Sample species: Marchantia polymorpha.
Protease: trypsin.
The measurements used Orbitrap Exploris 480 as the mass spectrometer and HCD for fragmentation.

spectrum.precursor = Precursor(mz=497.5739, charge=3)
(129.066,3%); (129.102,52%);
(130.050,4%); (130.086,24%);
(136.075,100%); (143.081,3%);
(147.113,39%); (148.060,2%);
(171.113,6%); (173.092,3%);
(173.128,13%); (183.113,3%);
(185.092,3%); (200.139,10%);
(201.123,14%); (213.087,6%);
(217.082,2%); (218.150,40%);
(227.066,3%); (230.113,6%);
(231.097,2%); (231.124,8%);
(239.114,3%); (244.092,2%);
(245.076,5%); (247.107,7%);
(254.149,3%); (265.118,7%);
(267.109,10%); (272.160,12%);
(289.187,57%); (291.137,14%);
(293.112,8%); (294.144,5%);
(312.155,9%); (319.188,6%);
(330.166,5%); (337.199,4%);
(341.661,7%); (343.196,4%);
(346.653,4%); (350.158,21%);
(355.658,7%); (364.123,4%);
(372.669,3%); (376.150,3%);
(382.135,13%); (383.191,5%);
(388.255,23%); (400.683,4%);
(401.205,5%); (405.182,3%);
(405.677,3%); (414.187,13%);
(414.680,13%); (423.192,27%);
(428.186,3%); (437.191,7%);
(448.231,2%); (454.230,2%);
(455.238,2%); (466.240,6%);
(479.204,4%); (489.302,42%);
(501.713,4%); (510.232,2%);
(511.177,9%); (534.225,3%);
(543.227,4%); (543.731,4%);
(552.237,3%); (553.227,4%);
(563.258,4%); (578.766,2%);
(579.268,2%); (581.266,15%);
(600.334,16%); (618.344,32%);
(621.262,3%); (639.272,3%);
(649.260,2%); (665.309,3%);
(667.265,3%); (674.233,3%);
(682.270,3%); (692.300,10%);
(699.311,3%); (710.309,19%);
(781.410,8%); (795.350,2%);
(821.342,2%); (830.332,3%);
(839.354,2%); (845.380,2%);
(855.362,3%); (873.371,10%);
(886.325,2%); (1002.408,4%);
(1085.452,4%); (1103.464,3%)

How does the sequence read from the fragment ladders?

Precursor m/z 497.5739 at 3+ works out to 1489.700 Da neutral mass.

We read the y series from the C-terminus, starting from water plus a proton (19.018):
y1 147.113: +128.095 = K
y2 218.150: +71.037 = A
y3 289.187: +71.037 = A
y4 388.255: +99.068 = V
y5 489.302: +101.047 = T
y6 618.344: +129.042 = E
y7 781.410: +163.066 = Y
The whole peptide (MH+) lies 709.30 above the last y ion, matching a gap that this step does not resolve

b ions: N-terminus first, starting mass one proton (1.007):
b2 200.139: +199.132 = a gap consistent with A + K
b3 337.199: +137.060 = H
b4 466.240: +129.041 = E
b5 581.266: +115.026 = D
b6 710.309: +129.043 = E
b7 873.371: +163.062 = Y
b8 1002.408: +129.037 = E
b9 1103.464: +101.056 = T

The steps fix [199.132 Da]HEDEYETVAAK, where a mass stands for residues that they leave open.

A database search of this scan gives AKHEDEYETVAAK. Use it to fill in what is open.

The gap of 199.132 is AK, calculated 199.132.
Its calculated mass is 1489.705 Da, and the precursor gives 1489.700.

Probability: 99%
Explained peaks:
y1-H2O+	129.102
y1-NH3+	130.086
imm. Y	136.075
int(AA)	143.081
y1+	147.113
int(VA)	171.113
b2-NH3+	183.113
b2+	200.139
y2-NH3+	201.123
int(ET-H2O)	213.087
int(ED-CO)	217.082
y2+	218.150
int(ED-H2O)	227.066
int(ET)	231.097
int(HE-CO)	239.114
int(ED)	245.076
int(EY-CO)	265.118
int(HE)	267.109
y3-NH3+	272.160
y3+	289.187
b5++	291.137
int(EY)	293.112
int(ETV-H2O)	312.155
b3-H2O+	319.188
int(ETV)	330.166
b3+	337.199
int(TVAA)	343.196
b6-H2O++	346.653
b6++	355.658
int(HED-H2O)	364.123
int(HED)	382.135
y4+	388.255
int(ETVA)	401.205
b7-H2O++	428.186
b7++	437.191
b4-H2O+	448.231
b4+	466.240
y5+	489.302
b8++	501.713
int(KHED)	510.232
int(HEDE)	511.177
b9-H2O++	543.227
b9-H2O++ isotope	543.731
b9++	552.237
b5-H2O+	563.258
b5+	581.266
y6-H2O+	600.334
y6+	618.344
b6-H2O+	692.300
b6+	710.309
y7+	781.410
a7+	845.380
b7-H2O+	855.362
b7+	873.371
b8+	1002.408
b9-H2O+	1085.452
b9+	1103.464